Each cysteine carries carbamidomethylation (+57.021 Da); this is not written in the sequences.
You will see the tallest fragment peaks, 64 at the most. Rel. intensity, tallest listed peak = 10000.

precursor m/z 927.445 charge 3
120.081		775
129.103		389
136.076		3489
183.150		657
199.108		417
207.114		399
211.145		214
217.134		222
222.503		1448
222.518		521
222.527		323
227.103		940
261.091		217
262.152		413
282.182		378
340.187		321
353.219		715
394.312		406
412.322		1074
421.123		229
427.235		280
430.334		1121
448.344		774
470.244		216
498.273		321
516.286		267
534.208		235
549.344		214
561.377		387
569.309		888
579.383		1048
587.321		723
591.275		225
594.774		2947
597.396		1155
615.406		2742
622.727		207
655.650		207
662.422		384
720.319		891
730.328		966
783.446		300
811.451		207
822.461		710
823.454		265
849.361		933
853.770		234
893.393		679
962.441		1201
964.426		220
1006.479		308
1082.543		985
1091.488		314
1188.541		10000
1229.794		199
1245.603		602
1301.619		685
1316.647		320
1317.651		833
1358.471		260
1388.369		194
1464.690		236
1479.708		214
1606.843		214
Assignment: SFPLAAPVLCMEYIPELEEEAESR
How sure: high, 99%
Chemical formula: C123H190N28O41S2 | Share of listed intensity explained: 63% | Bond coverage: 12 of 23 | From protein: Rho guanine nucleotide exchange factor 10-like protein (ARHGEF10L, Q9HCE6) | Protein's organism: Homo sapiens | Measured neutral mass: 2779.313 Da | Residues the ladder does not order: S1-A5, P7-V8, L9-E12, E20-E22, S23-R24
Peak identities: 262.152 y2, 591.275 y5, 720.319 y6, 849.361 y7, 962.441 y8, 1091.488 y9, 1188.541 y10, 594.774 y10++, 1301.619 y11, 1464.690 y12, 516.286 b5, 587.321 b6, 783.446 b8, 1316.647 b12, 1479.708 b13, 427.235 b4-H2O, 498.273 b5-H2O, 569.309 b6-H2O, 207.114 a2, 183.150 int PL-CO, 199.108 int PE-CO, 211.145 int PL, 227.103 int PE, 261.091 int ME, 282.182 int PLA, 340.187 int IPE, 353.219 int PLAA, 421.123 int CME, 470.244 int PVLC, 534.208 int LCME, 549.344 int PLAAPV, 730.328 int PVLCME, 120.081 immonium F, 136.076 immonium Y

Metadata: Material from Homo sapiens was analysed. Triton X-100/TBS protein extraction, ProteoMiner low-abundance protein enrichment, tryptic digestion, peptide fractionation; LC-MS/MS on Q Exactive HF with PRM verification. The sample: material: kidney tissue; method: LC-MS/MS, Q Exactive HF. Enzymatic digestion was performed using trypsin. The experiment used HCD for fragmentation.